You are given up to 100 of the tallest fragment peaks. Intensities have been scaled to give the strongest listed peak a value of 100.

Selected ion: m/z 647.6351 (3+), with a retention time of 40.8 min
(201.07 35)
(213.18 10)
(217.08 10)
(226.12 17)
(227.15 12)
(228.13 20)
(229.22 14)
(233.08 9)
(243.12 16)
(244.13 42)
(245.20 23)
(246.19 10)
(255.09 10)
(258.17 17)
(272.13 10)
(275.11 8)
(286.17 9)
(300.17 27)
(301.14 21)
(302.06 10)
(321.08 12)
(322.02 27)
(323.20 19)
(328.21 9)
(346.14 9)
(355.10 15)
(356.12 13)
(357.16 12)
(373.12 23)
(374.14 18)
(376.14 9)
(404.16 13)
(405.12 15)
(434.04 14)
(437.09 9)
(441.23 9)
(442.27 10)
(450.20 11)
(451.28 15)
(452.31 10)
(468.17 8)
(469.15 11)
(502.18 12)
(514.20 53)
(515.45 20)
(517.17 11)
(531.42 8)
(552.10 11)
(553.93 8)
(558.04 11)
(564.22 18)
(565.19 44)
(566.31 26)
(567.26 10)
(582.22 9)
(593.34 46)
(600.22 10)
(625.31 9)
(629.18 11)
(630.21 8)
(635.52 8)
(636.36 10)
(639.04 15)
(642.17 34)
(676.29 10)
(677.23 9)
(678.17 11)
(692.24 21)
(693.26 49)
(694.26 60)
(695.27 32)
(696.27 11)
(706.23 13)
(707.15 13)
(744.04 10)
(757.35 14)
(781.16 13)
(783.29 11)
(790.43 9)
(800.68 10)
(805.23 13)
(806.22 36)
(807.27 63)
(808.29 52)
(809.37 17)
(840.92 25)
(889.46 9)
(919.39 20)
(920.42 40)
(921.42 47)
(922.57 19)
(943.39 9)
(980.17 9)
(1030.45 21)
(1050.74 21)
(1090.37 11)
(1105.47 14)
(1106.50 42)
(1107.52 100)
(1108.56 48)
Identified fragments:
- 514.20: y4
- 757.35: y6 +DK
- 943.39: y7 +W
- 1030.45: y8 +S
- 565.19: y9++ +V
- 639.04: y10++ +F
- 783.29: y12++ +C[+57.0215]E
- 840.92: y13++ +D
- 889.46: y14++ +P
- 376.14: b3 +YPD
- 243.12: b2-H2O
- 233.08: a2
Top hit: YPDC[+57.0215]EFVSWDKPIER (confidence 0.99)
Modifications: carbamidomethylation on C4; Molecular formula: C88H125N21O27S; Monoisotopic mass: 1939.8774 Da; Share of listed intensity explained: 12%; Backbone bonds with an ion: 9 of 14; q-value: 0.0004; Source protein: DNA topoisomerase 1 (topA, P39814); Position in protein: 644-658; Observed mass: 1939.883 Da

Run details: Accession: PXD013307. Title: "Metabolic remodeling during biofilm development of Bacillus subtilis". The biological source of the sample is Bacillus subtilis subsp. subtilis NCIB 3610 = ATCC 6051 = DSM 10. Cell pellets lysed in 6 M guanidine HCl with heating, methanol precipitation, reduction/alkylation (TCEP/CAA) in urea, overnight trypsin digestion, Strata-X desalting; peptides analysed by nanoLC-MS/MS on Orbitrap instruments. Recorded for this sample: strain: NCIB 3610; material: pellicle biofilm cells; time: 28 h. enzyme=trypsin. The experiment used HCD for fragmentation. Fragment tolerance: 0.5 m/z.